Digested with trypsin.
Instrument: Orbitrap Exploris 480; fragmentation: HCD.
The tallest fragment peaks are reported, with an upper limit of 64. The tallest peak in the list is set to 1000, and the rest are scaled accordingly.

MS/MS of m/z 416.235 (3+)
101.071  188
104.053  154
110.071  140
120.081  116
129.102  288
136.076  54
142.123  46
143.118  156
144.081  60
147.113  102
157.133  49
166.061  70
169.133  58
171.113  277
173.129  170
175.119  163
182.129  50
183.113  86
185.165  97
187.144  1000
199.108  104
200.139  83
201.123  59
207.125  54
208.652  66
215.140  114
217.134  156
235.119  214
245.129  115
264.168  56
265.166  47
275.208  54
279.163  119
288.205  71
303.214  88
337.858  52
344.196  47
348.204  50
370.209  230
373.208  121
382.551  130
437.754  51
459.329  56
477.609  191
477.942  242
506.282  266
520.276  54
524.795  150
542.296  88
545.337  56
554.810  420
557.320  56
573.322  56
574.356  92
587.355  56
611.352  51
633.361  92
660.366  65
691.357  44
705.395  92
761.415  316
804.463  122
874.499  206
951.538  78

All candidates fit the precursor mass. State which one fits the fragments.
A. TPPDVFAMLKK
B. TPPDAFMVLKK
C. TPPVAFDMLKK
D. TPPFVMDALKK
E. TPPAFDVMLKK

D fits best.

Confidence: 0.99
Ion assignments:
m/z 129.102: y(1)-18
m/z 171.113: a(2)
m/z 104.053: imm(M)
m/z 524.795: y(9)^2
m/z 382.551: y(10)^3
m/z 804.463: y(7)
m/z 120.081: imm(F)
m/z 199.108: b(2)
m/z 147.113: y(1)
m/z 705.395: y(6)
m/z 574.356: y(5)
m/z 542.296: b(5)
m/z 951.538: y(8)
m/z 573.322: y(10)^2
m/z 459.329: y(4)
m/z 275.208: y(2)
m/z 344.196: y(6)-18^2
Likely co-fragmented peptide: TIQVIPHITDEIKR, 4+, precursor 416.49. Ions: y(1) 175.119, b(2) 215.140, y(2) 303.214, y(4) 545.337, y(5) 660.366, y(6) 761.415, y(7) 874.499